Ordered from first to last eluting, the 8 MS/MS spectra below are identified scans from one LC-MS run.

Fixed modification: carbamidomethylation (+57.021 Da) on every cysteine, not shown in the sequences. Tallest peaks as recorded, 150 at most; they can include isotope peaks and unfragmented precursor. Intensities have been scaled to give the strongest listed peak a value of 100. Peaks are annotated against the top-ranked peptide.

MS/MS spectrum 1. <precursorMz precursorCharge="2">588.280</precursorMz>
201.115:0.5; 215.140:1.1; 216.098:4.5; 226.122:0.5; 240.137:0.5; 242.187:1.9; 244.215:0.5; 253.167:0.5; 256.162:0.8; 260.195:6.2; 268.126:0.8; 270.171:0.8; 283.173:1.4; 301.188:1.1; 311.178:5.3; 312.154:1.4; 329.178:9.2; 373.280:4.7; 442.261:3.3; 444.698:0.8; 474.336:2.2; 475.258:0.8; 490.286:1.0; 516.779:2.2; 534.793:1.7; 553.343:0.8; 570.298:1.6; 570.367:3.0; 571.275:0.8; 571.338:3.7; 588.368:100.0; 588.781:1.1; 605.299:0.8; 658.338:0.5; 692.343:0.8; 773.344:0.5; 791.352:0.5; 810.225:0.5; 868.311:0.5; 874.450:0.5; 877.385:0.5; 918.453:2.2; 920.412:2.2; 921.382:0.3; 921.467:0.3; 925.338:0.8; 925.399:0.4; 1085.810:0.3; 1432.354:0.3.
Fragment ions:
m/z 605.30: y5
m/z 791.35: y7 +DA
m/z 920.41: y8 +E
m/z 256.16: b3 +AAI
m/z 571.28: b6 +EDA
m/z 773.34: y7-H2O
Assignment: AAIEDADTQNK - probable, 90%
Intensity explained: 3%
Cleavages seen: 3 of 10
Neutral mass: 1174.545 Da

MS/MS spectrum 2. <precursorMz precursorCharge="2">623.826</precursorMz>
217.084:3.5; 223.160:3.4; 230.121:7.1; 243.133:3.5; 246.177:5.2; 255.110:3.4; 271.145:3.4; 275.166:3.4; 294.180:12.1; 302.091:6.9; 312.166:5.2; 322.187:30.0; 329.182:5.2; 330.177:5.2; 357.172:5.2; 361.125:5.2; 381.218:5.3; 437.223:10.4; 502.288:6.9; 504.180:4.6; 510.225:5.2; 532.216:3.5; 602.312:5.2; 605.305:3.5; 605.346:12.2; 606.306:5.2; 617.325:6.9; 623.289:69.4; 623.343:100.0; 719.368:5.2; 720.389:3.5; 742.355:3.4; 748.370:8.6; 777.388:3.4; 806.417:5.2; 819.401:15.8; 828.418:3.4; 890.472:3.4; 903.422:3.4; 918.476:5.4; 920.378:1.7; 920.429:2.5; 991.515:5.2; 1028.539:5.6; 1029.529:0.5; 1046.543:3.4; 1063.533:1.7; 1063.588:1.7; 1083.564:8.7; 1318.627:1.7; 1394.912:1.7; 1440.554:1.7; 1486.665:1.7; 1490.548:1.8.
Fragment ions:
m/z 275.17: y2 +QK
m/z 502.29: y4 +NI
m/z 617.33: y5 +D
m/z 748.37: y6 +M
m/z 819.40: y7 +A
m/z 918.48: y8 +V
m/z 1046.54: y9 +Q
m/z 329.18: b3 +VTQ
m/z 1028.54: y9-H2O
Assignment: VTQVAMDNIQK - confident, 99%
Intensity explained: 14%
Cleavages seen: 7 of 10
Neutral mass: 1245.637 Da

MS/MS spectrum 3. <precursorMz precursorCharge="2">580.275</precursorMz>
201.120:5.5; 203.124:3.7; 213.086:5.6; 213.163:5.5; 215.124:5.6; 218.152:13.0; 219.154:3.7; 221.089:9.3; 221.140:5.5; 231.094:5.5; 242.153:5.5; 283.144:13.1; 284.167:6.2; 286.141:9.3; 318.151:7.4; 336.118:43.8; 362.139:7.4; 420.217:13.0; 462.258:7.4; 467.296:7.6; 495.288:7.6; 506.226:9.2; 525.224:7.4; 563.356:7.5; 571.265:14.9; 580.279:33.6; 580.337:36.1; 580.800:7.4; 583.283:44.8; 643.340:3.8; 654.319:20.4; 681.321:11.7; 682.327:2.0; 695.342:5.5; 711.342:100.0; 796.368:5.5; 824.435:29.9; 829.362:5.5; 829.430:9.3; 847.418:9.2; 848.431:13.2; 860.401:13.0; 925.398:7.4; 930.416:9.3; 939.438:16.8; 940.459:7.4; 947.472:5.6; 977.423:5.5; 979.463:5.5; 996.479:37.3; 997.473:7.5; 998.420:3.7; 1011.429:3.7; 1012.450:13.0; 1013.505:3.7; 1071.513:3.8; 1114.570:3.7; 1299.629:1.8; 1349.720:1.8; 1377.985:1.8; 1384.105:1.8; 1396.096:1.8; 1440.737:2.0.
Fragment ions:
m/z 420.22: y4
m/z 583.28: y5 +Y
m/z 654.32: y6 +A
m/z 711.34: y7 +G
m/z 824.44: y8 +L
m/z 939.44: y9 +D
m/z 996.48: y10 +G
m/z 221.09: b2 +YG
m/z 336.12: b3 +D
m/z 506.23: b5 +LG
m/z 283.14: y5-H2O++
m/z 979.46: y10-NH3
m/z 571.27: precursor-H2O++
m/z 286.14: GDL internal
Assignment: YGDLGAYASSR - confident, 99%
Intensity explained: 51%
Cleavages seen: 7 of 10
Neutral mass: 1158.535 Da

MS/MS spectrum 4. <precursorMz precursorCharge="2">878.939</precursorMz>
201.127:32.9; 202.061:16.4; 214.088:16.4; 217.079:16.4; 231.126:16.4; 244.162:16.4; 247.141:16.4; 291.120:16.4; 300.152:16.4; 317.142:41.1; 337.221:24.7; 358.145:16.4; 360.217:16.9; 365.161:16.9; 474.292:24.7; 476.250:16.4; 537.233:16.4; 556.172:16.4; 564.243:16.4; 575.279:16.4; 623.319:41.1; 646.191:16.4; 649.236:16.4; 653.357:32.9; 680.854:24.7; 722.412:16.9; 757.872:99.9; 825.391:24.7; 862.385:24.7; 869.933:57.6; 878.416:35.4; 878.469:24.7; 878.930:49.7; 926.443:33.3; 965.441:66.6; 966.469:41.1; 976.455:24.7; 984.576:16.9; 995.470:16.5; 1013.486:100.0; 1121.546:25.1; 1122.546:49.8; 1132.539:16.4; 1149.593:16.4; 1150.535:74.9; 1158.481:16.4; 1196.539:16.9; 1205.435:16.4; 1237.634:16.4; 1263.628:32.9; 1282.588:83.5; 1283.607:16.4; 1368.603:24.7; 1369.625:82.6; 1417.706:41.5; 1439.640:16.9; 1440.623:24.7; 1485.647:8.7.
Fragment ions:
m/z 653.36: y5
m/z 825.39: y7 +GD
m/z 926.44: y8 +T
m/z 1013.49: y9 +S
m/z 1150.54: y10 +H
m/z 1263.63: y11 +I
m/z 1417.71: y13 +GP
m/z 757.87: y14++ +P
m/z 995.47: y9-H2O
m/z 1132.54: y10-H2O
m/z 623.32: y11-H2O++
m/z 476.25: b5-H2O
m/z 869.93: precursor-H2O++
Assignment: ELPGPIHSTGDSMFLR - probable, 90%
Intensity explained: 34%
Cleavages seen: 8 of 15
Neutral mass: 1755.863 Da

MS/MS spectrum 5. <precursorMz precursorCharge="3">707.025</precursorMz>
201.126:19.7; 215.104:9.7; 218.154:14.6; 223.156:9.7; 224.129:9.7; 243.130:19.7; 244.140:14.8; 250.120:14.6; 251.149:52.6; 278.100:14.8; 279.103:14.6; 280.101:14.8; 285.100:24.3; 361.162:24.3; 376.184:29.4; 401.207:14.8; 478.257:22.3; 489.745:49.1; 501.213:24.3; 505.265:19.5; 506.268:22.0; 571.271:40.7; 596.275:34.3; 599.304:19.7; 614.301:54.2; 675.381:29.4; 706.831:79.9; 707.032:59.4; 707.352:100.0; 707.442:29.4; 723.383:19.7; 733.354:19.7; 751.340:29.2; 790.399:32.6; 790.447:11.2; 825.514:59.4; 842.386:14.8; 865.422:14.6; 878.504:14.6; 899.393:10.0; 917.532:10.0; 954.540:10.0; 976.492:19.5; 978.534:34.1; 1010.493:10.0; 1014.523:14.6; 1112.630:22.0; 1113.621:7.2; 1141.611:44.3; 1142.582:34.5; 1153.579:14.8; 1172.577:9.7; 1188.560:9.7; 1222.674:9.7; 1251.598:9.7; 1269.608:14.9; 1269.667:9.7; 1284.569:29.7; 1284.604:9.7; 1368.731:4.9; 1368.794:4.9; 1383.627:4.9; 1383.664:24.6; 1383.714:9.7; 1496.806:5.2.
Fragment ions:
m/z 218.15: y2 +AK
m/z 978.53: y8
m/z 1141.61: y9 +Y
m/z 1269.67: y10 +Q
m/z 1368.73: y11 +V
m/z 251.15: b2 +HL
m/z 614.30: b5 +EFS
m/z 751.34: b6 +H
m/z 376.18: b6++
m/z 489.75: b8++ +VQ
m/z 571.27: b9++ +Y
m/z 1383.66: b11 +LE
m/z 201.13: y2-NH3
m/z 596.28: b5-H2O
m/z 733.35: b6-H2O
m/z 223.16: a2
m/z 707.03: precursor+++
m/z 501.21: EFSH internal
Assignment: HLEFSHVQYLELQNYAK - probable, 90%
Intensity explained: 37%
Cleavages seen: 8 of 16
Neutral mass: 2118.053 Da

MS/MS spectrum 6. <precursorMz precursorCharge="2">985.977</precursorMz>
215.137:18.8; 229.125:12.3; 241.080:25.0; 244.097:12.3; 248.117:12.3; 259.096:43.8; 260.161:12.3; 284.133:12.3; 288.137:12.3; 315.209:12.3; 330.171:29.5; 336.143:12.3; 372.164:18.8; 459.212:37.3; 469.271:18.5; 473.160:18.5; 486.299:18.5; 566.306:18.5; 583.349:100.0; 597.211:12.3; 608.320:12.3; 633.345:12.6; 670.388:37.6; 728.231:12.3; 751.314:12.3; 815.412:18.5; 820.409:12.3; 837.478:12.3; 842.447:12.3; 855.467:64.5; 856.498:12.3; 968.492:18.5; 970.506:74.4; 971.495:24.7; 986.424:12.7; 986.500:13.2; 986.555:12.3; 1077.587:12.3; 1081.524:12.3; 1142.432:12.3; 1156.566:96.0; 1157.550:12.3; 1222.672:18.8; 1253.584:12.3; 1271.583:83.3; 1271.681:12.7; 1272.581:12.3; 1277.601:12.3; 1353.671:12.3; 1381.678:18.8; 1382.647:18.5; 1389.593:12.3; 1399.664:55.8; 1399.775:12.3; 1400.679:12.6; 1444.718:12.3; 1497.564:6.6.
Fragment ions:
m/z 486.30: y4
m/z 583.35: y5 +P
m/z 670.39: y6 +S
m/z 855.47: y8 +GQ
m/z 970.51: y9 +D
m/z 1156.57: y10 +W
m/z 1271.58: y11 +D
m/z 1399.66: y12 +Q
m/z 330.17: b3 +SIE
m/z 459.21: b4 +E
m/z 469.27: y4-NH3
m/z 1253.58: y11-H2O
m/z 1382.65: y12-NH3
m/z 215.14: TL internal
m/z 1272.58: y11 isotope
m/z 1400.68: y12 isotope
Assignment: SIEELQDWDGQSPPTLR - confident, 99%
Intensity explained: 53%
Cleavages seen: 10 of 16
Neutral mass: 1969.939 Da

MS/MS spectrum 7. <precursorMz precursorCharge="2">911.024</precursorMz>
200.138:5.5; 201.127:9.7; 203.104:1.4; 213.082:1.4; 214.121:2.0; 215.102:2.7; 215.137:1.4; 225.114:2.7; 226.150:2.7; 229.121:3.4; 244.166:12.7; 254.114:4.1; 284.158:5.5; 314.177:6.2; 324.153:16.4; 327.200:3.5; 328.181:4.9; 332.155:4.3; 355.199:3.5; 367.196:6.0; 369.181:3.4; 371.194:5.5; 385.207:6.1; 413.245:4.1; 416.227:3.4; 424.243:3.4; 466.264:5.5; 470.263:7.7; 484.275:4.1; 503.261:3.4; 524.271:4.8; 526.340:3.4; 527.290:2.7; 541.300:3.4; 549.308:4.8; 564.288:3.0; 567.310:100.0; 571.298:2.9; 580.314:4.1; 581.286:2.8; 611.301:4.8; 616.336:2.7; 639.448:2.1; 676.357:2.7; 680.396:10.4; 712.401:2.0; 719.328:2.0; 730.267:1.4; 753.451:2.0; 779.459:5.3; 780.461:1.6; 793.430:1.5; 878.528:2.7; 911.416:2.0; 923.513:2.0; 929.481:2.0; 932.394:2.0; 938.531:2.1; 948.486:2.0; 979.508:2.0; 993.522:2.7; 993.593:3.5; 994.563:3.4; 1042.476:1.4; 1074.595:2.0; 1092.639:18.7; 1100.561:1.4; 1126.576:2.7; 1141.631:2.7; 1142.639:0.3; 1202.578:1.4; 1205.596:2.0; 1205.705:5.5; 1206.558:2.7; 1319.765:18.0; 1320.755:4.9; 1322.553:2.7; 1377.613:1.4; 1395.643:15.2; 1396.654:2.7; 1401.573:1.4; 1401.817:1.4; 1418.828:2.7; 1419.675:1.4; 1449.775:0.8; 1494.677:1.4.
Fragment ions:
m/z 244.17: y2 +PK
m/z 470.26: y4 +PE
m/z 567.31: y5 +P
m/z 680.40: y6 +L
m/z 779.46: y7 +V
m/z 878.53: y8 +V
m/z 1092.64: y10 +VD
m/z 1205.71: y11 +I
m/z 1319.77: y12 +N
m/z 1418.83: y13 +V
m/z 201.13: b2 +IS
m/z 616.34: b6
m/z 1141.63: b11
m/z 355.20: y3-H2O
m/z 549.31: y5-H2O
m/z 1401.82: y13-NH3
m/z 284.16: b3-H2O
m/z 385.21: b4-H2O
m/z 484.28: b5-H2O
m/z 712.40: b7-NH3
m/z 203.10: TT internal
m/z 215.10: VD internal
m/z 780.46: y7 isotope
m/z 1142.64: b11 isotope
Assignment: ISTTVNIVDVVLPPEPK - confident, 99%
Intensity explained: 53%
Cleavages seen: 11 of 16
Neutral mass: 1820.033 Da

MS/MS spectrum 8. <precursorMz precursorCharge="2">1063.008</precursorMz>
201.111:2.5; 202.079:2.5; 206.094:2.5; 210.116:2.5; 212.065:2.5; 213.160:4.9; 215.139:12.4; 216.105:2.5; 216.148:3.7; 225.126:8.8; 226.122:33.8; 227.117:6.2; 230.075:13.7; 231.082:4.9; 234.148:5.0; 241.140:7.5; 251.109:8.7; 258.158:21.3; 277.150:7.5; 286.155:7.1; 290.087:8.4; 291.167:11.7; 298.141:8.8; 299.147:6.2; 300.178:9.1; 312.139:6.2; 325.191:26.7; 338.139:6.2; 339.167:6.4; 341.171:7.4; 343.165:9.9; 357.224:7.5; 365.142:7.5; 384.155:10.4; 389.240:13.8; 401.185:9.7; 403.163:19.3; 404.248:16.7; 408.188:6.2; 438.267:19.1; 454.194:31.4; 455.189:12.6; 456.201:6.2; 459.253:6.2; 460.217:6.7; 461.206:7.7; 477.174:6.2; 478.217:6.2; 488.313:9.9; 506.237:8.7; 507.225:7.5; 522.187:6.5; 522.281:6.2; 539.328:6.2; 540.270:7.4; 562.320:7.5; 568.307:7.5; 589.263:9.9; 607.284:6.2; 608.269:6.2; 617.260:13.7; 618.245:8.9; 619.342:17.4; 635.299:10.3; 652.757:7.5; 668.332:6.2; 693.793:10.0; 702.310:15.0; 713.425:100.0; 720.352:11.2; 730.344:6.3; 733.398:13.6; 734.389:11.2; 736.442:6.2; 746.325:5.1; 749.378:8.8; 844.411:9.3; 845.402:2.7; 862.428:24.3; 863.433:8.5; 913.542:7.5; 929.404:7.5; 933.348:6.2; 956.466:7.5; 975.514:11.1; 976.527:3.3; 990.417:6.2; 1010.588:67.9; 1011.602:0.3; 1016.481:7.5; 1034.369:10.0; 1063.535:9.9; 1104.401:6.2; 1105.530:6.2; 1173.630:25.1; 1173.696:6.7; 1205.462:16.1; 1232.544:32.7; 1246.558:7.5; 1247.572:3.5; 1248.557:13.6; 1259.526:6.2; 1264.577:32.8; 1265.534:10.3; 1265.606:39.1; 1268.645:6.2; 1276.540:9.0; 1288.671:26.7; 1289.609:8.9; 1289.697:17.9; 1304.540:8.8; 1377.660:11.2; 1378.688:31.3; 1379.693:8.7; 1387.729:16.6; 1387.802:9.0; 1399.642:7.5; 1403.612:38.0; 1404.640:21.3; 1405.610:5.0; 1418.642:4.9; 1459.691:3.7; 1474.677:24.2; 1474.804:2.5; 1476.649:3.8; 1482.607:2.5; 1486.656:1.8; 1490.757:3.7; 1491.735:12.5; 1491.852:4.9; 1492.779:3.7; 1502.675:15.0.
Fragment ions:
m/z 234.15: y2 +SK
m/z 291.17: y3 +G
m/z 404.25: y4 +L
m/z 562.32: y6 +GT
m/z 619.34: y7 +G
m/z 733.40: y8 +N
m/z 862.43: y9 +E
m/z 975.51: y10 +I
m/z 1264.58: y12 +CE
m/z 1377.66: y13 +I
m/z 1490.76: y14 +L
m/z 844.41: y9-H2O
m/z 845.40: y9-NH3
m/z 1246.56: y12-H2O
m/z 225.13: b2-H2O
m/z 339.17: b4-H2O
m/z 454.19: b5-H2O
m/z 617.26: b6-H2O
m/z 730.34: b7-H2O
m/z 215.14: a2
m/z 863.43: y9 isotope
m/z 1247.57: y12-H2O isotope
Assignment: EIGGDYLICEIENGGTLGSK - probable, 90%
Intensity explained: 18%
Cleavages seen: 11 of 19
Neutral mass: 2124.001 Da

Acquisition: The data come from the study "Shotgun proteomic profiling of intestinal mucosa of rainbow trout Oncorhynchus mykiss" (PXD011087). The sample was prepared from Oncorhynchus mykiss. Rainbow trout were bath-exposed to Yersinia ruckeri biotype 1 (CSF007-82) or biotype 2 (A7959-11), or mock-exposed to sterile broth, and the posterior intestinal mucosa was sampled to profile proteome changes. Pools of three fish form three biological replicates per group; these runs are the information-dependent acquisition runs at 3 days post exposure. Recorded for this sample: material: posterior intestinal mucosa; treatment: Yersinia ruckeri biotype 2 (A7959-11) bath exposure; time: 3 days post exposure; extract: FASP tryptic digest. Proteolysis was carried out with trypsin. The instrument in this experiment was TripleTOF 5600.